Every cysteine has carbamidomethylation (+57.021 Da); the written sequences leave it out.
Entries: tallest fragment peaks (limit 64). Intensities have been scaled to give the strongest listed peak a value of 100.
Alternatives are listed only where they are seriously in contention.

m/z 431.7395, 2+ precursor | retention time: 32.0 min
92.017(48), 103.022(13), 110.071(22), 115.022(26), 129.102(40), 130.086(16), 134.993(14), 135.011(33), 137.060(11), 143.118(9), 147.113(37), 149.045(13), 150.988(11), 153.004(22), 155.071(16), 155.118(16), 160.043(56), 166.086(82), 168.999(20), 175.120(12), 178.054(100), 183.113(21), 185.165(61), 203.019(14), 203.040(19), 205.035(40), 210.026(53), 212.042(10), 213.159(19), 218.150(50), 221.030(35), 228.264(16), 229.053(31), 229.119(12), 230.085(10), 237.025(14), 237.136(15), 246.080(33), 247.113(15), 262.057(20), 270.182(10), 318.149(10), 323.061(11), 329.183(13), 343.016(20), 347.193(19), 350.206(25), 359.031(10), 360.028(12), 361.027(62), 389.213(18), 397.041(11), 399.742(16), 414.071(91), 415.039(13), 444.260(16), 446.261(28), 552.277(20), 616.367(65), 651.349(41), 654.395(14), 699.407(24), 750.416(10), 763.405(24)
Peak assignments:
147.113	y_1 +K
218.150	y_2 +A
347.193	y_3 +E
446.261	y_4 +V
616.367	y_6 +GI
763.405	y_7 +M(+15.99)
247.113	b_2 +VM(+15.99)
129.102	y_1-H2O
130.086	y_1-NH3
329.183	y_3-H2O
699.407	y_7-CH4SO
183.113	b_2-CH4SO
399.742	precursor-CH4SO^2
ID: VM(+15.99)GIVEAK (prob. 99%)
Modifications: oxidation on M2
Theoretical neutral mass: 861.4630 Da
Cleavages seen: 6 of 7
Neutral mass: 861.464 Da

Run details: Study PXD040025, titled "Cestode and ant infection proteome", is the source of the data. Origin (species): Temnothorax nylanderi. Protease: trypsin. These are HCD spectra acquired on Q Exactive HF.